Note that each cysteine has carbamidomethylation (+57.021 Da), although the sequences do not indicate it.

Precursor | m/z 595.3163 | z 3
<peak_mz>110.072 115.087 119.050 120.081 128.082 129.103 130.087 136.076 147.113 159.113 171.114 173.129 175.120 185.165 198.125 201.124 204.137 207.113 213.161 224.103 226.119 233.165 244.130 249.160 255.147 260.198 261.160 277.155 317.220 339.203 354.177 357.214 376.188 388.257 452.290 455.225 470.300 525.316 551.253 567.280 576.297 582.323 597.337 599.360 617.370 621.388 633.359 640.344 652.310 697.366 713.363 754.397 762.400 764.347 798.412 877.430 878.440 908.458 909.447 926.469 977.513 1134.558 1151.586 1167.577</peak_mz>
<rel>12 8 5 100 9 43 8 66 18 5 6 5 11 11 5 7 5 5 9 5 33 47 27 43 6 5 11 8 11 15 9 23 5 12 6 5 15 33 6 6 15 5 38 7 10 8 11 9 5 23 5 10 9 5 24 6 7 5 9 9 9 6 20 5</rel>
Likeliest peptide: none found
Neutral mass: 1782.927 Da

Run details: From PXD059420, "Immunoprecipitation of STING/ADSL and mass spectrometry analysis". Organism of origin: Homo sapiens. Sample details: strain: BT-549; material: cells; genotype: Flag-STING expression; treatment: anti-Flag immunoprecipitation. Digestion: trypsin. Setup: LTQ Orbitrap Elite, HCD.